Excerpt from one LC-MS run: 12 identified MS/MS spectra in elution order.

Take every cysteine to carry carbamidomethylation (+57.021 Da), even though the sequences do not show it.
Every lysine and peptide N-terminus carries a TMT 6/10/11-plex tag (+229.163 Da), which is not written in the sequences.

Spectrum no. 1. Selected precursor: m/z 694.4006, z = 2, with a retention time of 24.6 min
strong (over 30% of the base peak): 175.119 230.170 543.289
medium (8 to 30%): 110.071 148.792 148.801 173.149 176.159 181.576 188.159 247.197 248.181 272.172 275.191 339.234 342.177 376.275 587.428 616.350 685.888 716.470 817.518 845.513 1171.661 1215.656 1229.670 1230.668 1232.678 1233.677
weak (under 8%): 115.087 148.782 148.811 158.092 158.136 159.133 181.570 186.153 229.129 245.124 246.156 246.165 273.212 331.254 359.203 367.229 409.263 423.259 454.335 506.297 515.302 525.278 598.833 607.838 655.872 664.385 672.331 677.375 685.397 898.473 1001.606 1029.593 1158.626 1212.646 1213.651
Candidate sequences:
1. KEEPSPSR - 0.95
Mods: only the fixed ones
Precursor error: -0.5 ppm
From protein: Adenylyl cyclase-associated protein 2 (Cap2, Q9CYT6)
Fragment ions: 230.170 is intact tag; 175.119 is y1; 543.289 is y5; 685.888 is prec-NH3^2+; 845.513 is b3; 342.177 is y3-NH3; 817.518 is a3; 716.470 is b2; 587.428 is b1; 1029.593 is b5; 525.278 is y5-H2O; 359.203 is y3; 672.331 is y6; 506.297 is b5-H2O^2+; 158.092 is y1-NH3; 515.302 is b5^2+; 1001.606 is a5; 685.397 is prec-H2O^2+; 598.833 is b7-NH3^2+; 245.124 is y2-NH3

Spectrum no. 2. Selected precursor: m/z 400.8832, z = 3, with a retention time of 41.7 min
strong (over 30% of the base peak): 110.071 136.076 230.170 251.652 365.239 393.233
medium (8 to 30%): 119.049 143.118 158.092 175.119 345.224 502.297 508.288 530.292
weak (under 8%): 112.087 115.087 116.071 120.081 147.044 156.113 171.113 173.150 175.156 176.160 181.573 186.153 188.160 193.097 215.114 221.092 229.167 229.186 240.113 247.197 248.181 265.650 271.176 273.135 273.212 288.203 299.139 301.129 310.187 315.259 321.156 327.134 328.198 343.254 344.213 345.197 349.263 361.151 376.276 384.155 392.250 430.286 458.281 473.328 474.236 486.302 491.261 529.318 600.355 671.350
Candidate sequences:
1. YHYYGIR - 0.85
2. YHYYGLR - 0.15
The sequence fits with Ile and with Leu.
Mods: only the fixed ones
Precursor error: -1.0 ppm
Fragment ions, taking the likeliest candidate: 136.076 is immonium Y; 230.170 is intact tag; 110.071 is immonium H; 393.233 is b1; 365.239 is a1; 175.119 is y1; 508.288 is y4; 530.292 is b2; 345.224 is y3; 502.297 is a2; 143.118 is int GI-CO; 158.092 is y1-NH3; 328.198 is y3-NH3; 671.350 is y5; 299.139 is int YY-CO; 271.176 is y2-NH3; 491.261 is y4-NH3; 171.113 is int GI; 221.092 is int YG; 384.155 is int YYG; 273.135 is int HY-CO; 288.203 is y2; 112.087 is immonium R-NH3; 327.134 is int YY; 265.650 is b2^2+; 193.097 is int YG-CO; 301.129 is int HY

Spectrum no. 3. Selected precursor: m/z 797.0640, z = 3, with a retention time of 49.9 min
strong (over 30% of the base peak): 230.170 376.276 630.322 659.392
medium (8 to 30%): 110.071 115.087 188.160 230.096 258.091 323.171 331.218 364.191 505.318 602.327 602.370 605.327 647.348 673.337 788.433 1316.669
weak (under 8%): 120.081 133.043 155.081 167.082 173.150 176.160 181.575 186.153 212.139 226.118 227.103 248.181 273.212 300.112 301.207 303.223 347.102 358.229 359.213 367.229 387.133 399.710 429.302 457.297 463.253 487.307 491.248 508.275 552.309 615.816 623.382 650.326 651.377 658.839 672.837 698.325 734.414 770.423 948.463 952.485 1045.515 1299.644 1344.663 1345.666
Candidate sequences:
1. TCRPPQFGGNPCEGPEK - 0.99
Mods: only the fixed ones
Precursor error: -0.8 ppm
From protein: Adhesion G protein-coupled receptor B1 (Adgrb1, Q3UHD1)
Fragment ions: 230.170 is intact tag; 376.276 is y1; 659.392 is y4; 630.322 is b3-NH3; 602.370 is y3; 331.218 is b1; 505.318 is y2; 788.433 is y5; 647.348 is b3; 1316.669 is a10; 323.171 is int PPQ; 673.337 is b10^2+ isotope; 364.191 is b4-NH3^2+; 1345.666 is b10 isotope; 1045.515 is y7; 672.837 is b10^2+; 120.081 is immonium F; 952.485 is b6-NH3; 1344.663 is b10; 491.248 is b2; 948.463 is y6; 487.307 is y2-H2O; 770.423 is y5-H2O; 133.043 is immonium C(cam); 303.223 is a1; 347.102 is int CEG; 615.816 is b9^2+; 387.133 is int PCE; 463.253 is a2

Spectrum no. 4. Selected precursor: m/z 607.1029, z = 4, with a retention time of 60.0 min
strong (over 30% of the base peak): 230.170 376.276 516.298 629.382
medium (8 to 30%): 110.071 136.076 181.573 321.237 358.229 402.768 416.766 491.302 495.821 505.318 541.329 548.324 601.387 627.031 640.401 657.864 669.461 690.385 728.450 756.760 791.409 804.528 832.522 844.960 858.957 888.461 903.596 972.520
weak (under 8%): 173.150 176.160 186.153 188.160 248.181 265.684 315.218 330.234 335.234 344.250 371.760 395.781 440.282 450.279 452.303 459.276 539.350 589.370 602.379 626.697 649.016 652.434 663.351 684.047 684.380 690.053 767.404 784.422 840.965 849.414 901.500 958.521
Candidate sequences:
1. QTGIVLNRPVLRGEDGDK - 0.99
Mods: only the fixed ones
Precursor error: -1.2 ppm
From protein: Splicing factor 3B subunit 2 (Sf3b2, Q3UJB0)
Fragment ions: 230.170 is intact tag; 376.276 is y1; 629.382 is b4; 516.298 is b3; 548.324 is y3; 728.450 is b5; 657.864 is y10^2+; 627.031 is b15^3+ isotope; 358.229 is b1; 601.387 is a4; 491.302 is y2; 684.380 is b17^3+ isotope; 663.351 is y4; 330.234 is a1; 849.414 is y6; 626.697 is b15^3+; 459.276 is b2; 784.422 is y12-NH3^2+; 684.047 is b17^3+; 840.965 is y13-NH3^2+

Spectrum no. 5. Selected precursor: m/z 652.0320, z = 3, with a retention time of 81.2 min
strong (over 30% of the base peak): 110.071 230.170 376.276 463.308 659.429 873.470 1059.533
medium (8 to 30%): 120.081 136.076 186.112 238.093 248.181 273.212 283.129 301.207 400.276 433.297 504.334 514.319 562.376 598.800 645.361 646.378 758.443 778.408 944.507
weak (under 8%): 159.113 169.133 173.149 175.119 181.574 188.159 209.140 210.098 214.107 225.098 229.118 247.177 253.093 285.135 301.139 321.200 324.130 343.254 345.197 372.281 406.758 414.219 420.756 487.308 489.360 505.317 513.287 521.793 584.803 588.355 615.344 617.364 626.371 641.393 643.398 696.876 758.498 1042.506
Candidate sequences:
1. AVNMLDADHVPVSK - 0.99
Mods: only the fixed ones
Precursor error: -0.9 ppm
From protein: Plakophilin-2 (Pkp2, Q9CQ73)
Fragment ions: 110.071 is immonium H; 659.429 is y4; 1059.533 is b8; 230.170 is intact tag; 376.276 is y1; 463.308 is y2; 873.470 is b6; 645.361 is b4; 514.319 is b3; 400.276 is b2; 301.207 is b1; 758.443 is b5; 598.800 is b9^2+; 562.376 is y3; 944.507 is b7; 273.212 is a1; 225.098 is int DH-CO; 758.498 is y5; 324.130 is int ADH; 617.364 is a4; 253.093 is int DH; 1042.506 is b8-NH3; 372.281 is a2; 229.118 is int LD

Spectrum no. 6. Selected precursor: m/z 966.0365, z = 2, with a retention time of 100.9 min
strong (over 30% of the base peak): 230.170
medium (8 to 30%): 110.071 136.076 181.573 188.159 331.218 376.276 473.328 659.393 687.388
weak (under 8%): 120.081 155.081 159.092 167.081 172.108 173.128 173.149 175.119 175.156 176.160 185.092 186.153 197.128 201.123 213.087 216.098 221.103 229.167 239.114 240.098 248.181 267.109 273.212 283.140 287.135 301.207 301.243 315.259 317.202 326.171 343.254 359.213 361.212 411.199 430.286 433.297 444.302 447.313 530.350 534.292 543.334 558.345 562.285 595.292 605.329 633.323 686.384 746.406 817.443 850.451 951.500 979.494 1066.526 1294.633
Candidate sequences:
1. MSNALAIQVDPEGK - 0.90
Mods: only the fixed ones
Precursor error: -0.8 ppm
From protein: SNW domain-containing protein 1 (Snw1, Q9CSN1)
Fragment ions: 230.170 is intact tag; 376.276 is y1; 659.393 is y4; 817.443 is b6; 746.406 is b5; 562.285 is b3; 633.323 is b4; 433.297 is y2; 605.329 is a4; 361.212 is b1; 534.292 is a3
Likely also present: LSQEYESIDPGQQFTWEHSNLEANKPK/4 at m/z 966.50, with 430.286 is b2; 473.328 is y2; 558.345 is b3; 687.388 is b4; 850.451 is b5; 979.494 is b6; 1066.526 is b7; 1294.633 is b9

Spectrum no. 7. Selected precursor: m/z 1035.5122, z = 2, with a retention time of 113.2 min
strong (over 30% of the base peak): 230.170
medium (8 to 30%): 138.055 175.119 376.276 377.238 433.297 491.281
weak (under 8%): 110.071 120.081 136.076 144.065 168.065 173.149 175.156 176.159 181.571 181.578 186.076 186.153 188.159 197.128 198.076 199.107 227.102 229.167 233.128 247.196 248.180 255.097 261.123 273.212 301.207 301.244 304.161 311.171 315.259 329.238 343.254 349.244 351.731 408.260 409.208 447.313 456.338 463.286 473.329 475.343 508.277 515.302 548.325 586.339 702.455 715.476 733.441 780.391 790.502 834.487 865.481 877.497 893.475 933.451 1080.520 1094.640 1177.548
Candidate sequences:
1. VFCSGIPYLNQEEER - 0.90
Mods: only the fixed ones
Precursor error: +0.4 ppm
From protein: Poly(A)-specific ribonuclease PARN (Parn, Q8VDG3)
Fragment ions: 230.170 is intact tag; 175.119 is y1; 136.076 is immonium Y; 301.244 is a1; 780.391 is b5; 120.081 is immonium F; 329.238 is b1; 1177.548 is y9; 893.475 is b6; 865.481 is a6; 304.161 is y2

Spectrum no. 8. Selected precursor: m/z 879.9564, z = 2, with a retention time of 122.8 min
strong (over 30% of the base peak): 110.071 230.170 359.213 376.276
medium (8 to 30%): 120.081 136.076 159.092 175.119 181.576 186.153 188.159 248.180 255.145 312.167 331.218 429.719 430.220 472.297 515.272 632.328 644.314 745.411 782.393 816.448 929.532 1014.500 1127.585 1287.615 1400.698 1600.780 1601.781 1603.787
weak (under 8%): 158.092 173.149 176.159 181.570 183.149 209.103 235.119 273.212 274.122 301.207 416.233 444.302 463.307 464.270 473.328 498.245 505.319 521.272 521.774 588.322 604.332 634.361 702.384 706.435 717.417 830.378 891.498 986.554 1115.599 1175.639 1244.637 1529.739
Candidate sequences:
1. ELCLALGEEWGPR - 0.99
Mods: only the fixed ones
Precursor error: +0.5 ppm
From protein: Coiled-coil domain-containing protein 85B (Ccdc85b, Q6PDY0)
Fragment ions: 230.170 is intact tag; 359.213 is b1; 816.448 is b5; 515.272 is y4; 632.328 is b3; 331.218 is a1; 745.411 is b4; 175.119 is y1; 312.167 is y3-NH3; 472.297 is b2; 255.145 is y2-NH3; 1400.698 is y12; 1014.500 is y9; 1287.615 is y11; 644.314 is y5; 929.532 is b6; 159.092 is immonium W; 1127.585 is y10; 604.332 is a3; 444.302 is a2; 1244.637 is b9; 498.245 is y4-NH3; 830.378 is y7; 1115.599 is b8; 158.092 is y1-NH3; 986.554 is b7; 717.417 is a4

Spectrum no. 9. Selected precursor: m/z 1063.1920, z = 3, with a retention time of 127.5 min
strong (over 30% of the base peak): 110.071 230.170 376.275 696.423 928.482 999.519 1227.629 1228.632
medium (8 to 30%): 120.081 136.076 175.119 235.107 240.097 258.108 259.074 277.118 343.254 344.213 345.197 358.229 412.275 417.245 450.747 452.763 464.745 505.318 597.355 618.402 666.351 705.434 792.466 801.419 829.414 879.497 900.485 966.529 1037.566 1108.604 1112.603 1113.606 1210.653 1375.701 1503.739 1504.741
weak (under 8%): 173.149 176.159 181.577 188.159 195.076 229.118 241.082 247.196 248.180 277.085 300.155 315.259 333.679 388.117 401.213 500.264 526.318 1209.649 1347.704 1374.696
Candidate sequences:
1. QPAAVHALIDETQNCDDIAM[Oxidation]NFLVTR - 0.90
Mods: oxidation on M20
Precursor error: -3.1 ppm
From protein: Exostosin-like 2 (Extl2, Q9ES89)
Fragment ions: 230.170 is intact tag; 696.423 is b5; 110.071 is immonium H; 597.355 is b4; 417.245 is b6^2+; 120.081 is immonium F; 358.229 is b1; 452.763 is b7^2+; 175.119 is y1; 526.318 is b3

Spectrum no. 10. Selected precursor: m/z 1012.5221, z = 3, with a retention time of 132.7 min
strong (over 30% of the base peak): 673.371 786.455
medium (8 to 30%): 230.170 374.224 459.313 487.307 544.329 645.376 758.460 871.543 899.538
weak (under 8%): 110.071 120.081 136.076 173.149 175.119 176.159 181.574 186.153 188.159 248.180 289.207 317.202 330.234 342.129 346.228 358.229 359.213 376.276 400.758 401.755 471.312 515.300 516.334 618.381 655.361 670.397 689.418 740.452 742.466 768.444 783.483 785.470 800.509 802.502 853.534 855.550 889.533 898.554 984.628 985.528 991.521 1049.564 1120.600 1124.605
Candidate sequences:
1. QLFALSCAAEEQGM[Oxidation]LPEDLSGVIRR - 0.90
Mods: oxidation on M14
Precursor error: +0.9 ppm
From protein: Guanine nucleotide-binding protein G(i) subunit alpha-2 (Gnai2, P08752)
Fragment ions: 230.170 is intact tag; 689.418 is b4; 175.119 is y1; 358.229 is b1; 471.312 is b2; 618.381 is b3; 802.502 is b5; 400.758 is y7^2+; 1124.605 is y10-NH3; 785.470 is b5-NH3; 330.234 is a1; 889.533 is b6; 120.081 is immonium F; 783.483 is y7-NH3; 1120.600 is b8; 670.397 is y6-NH3; 1049.564 is b7; 800.509 is y7

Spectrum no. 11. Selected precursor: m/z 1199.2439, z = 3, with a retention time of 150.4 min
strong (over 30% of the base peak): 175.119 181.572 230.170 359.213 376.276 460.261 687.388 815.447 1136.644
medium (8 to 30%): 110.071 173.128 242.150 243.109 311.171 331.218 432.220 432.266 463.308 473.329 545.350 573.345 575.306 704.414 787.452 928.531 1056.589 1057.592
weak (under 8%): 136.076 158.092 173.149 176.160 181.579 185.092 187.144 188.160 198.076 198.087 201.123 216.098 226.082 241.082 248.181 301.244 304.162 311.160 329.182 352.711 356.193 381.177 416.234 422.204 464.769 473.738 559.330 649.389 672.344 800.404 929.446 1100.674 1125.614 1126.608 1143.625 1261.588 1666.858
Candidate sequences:
1. ETLNQLQSLQNSLECAMETTEEQTRQER - 0.90
Mods: only the fixed ones
Precursor error: +0.2 ppm
From protein: N-terminal EF-hand calcium-binding protein 1 (Necab1, Q8BG18)
Fragment ions: 230.170 is intact tag; 815.447 is b5; 359.213 is b1; 175.119 is y1; 460.261 is b2; 687.388 is b4; 573.345 is b3; 331.218 is a1; 928.531 is b6; 787.452 is a5; 1057.592 is b7 isotope; 243.109 is int NQ; 242.150 is int QL; 1056.589 is b7; 173.128 is int SL-CO; 432.266 is a2; 432.220 is y3; 311.171 is int TLN-H2O; 545.350 is a3; 1126.608 is b8-H2O isotope; 1143.625 is b8; 329.182 is int TLN; 198.087 is int QS-H2O; 356.193 is int LNQ; 1125.614 is b8-H2O; 158.092 is y1-NH3; 201.123 is int SL; 473.738 is y7^2+; 929.446 is y7-NH3; 304.162 is y2; 800.404 is y6-NH3; 216.098 is int QS; 672.344 is y5-NH3

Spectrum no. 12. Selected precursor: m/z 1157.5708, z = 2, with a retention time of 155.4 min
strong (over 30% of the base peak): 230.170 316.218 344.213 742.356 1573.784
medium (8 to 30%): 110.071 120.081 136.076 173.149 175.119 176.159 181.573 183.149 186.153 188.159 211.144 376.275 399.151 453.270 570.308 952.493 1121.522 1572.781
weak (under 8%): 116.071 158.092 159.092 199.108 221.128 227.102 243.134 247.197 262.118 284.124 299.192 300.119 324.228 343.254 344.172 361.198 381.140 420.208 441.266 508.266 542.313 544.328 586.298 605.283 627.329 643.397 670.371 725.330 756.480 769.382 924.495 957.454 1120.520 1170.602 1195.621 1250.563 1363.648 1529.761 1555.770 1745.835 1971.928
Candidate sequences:
1. NPEGDPLLEYSTFNFWR - 0.99
Mods: only the fixed ones
Precursor error: +0.1 ppm
From protein: Protein AF1q (Mllt11, P97783)
Fragment ions: 230.170 is intact tag; 344.213 is b1; 316.218 is a1; 742.356 is b5; 399.151 is int PEGD; 175.119 is y1; 1572.781 is y12; 211.144 is int PL; 952.493 is b7; 183.149 is int PL-CO; 453.270 is int PLLE; 120.081 is immonium F; 1121.522 is y8 isotope; 570.308 is b3; 136.076 is immonium Y; 1120.520 is y8; 227.102 is int PE; 159.092 is immonium W; 344.172 is y2-NH3; 542.313 is a3; 324.228 is int PLL; 262.118 is int FN; 1555.770 is y12-NH3; 243.134 is int LE; 284.124 is int PEG; 361.198 is y2; 158.092 is y1-NH3; 627.329 is b4; 957.454 is y7; 605.283 is y4-NH3; 441.266 is b2; 725.330 is b5-NH3; 199.108 is int PE-CO; 508.266 is y3; 924.495 is a7; 769.382 is y5

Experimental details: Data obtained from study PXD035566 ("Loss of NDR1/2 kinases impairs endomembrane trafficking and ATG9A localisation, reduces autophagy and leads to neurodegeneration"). Origin (species): Mus musculus. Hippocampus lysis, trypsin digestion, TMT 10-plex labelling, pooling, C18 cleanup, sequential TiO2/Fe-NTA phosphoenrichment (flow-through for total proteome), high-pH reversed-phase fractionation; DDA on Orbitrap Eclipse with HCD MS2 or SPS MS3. Conditions of this sample: strain: C57BL/6J background; material: hippocampus; time: postnatal day 20; extract: total proteome (phospho-enrichment flow-through), high-pH reversed-phase fraction; tmt mix: 5 control and 5 Ndr1/2 double knockout hippocampi; fraction: high-pH fraction 4. Peptides were generated by digestion with trypsin. For these measurements the instrument was Orbitrap Eclipse and fragmentation was done by HCD.